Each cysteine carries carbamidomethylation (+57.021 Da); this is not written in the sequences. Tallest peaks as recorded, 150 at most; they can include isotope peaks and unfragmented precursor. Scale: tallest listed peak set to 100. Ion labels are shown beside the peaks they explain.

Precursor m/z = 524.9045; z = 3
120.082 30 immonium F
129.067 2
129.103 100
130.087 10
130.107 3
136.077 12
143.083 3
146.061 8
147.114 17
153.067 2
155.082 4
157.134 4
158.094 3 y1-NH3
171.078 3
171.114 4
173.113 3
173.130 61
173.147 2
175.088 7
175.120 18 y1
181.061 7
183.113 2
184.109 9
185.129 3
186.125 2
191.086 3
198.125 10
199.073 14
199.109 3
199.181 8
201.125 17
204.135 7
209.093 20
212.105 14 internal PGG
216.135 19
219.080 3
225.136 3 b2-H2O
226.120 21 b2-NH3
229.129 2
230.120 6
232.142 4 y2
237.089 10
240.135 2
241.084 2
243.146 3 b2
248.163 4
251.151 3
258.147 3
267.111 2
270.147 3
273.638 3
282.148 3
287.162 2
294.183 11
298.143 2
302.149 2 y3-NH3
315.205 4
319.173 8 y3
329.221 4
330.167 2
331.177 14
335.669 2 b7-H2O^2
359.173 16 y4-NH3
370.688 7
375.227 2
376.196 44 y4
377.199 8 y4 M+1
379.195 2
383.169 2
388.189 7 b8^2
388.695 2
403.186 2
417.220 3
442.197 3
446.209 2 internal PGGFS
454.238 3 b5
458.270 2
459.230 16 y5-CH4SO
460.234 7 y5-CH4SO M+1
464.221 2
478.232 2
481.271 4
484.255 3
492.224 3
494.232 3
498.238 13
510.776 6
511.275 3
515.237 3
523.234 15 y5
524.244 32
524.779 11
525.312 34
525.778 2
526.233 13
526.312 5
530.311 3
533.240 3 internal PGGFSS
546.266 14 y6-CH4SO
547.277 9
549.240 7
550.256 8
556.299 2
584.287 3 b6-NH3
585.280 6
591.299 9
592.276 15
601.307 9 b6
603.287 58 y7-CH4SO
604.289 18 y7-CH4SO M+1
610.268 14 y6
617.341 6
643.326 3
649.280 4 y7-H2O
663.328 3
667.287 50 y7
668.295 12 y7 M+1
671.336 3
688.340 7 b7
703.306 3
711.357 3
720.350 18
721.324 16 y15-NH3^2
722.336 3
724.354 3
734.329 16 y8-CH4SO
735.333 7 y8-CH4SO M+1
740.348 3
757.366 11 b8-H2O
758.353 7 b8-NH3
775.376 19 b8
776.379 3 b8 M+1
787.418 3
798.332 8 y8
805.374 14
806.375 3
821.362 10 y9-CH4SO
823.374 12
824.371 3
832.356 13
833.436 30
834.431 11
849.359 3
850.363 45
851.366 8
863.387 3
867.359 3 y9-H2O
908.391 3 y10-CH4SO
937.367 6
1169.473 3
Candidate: NKPGGFSSMGSM(+15.99)GSGR [0.98]
Modified residues: oxidation on M12
Elemental formula: C62H101N21O23S2
Calculated monoisotopic mass: 1571.6821 Da
Precursor mass error: +6.1 ppm
Bond coverage: 12 of 15
Observed mass: 1571.692 Da
Order not shown by the fragments: N1-K2, P3-G5

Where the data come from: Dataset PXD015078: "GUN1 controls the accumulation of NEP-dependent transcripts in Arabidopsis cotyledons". The sample under study is from Arabidopsis thaliana. Recorded for this sample: strain: Col-0; genotype: wild type; material: seedlings (cotyledons); treatment: lincomycin; time: 6 days after sowing; extract: soluble protein fraction. Enzymatic digestion was performed using trypsin. Instrument: Q Exactive.